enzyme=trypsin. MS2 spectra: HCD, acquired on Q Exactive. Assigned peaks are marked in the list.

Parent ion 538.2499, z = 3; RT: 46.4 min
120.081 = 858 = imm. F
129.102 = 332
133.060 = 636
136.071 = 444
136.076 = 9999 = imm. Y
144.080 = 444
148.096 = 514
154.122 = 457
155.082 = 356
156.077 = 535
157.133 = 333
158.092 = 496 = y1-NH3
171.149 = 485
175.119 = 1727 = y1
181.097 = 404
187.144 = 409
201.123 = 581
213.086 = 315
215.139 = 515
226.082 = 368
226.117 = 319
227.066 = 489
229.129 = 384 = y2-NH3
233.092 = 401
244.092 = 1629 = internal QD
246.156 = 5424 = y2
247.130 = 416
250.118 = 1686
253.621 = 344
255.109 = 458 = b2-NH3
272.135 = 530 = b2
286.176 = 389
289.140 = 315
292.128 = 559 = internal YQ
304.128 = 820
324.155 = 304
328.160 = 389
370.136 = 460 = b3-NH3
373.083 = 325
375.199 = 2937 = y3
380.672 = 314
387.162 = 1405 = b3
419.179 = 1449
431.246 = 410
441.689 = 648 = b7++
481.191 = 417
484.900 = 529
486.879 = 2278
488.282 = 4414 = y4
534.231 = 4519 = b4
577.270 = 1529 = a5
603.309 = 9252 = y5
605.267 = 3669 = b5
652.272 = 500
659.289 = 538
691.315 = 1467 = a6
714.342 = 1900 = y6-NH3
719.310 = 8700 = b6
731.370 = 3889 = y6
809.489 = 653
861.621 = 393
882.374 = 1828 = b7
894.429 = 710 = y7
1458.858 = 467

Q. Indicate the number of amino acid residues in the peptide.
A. Its length is 13 residues.

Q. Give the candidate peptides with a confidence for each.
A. DRDFANYQDLEAR
Confidence: 0.99

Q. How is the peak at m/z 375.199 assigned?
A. m/z: 375.199 | Ion: y3 | Description: the last 3 residues (EAR), charge 1+

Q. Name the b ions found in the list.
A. b2, b3, b4, b5, b6 and b7.

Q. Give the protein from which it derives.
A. Glucans biosynthesis protein G (THSYN_12895, A0A2K8U856), residues 347 to 359.

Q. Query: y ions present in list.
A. y1, y2, y3, y4, y5, y6 and y7.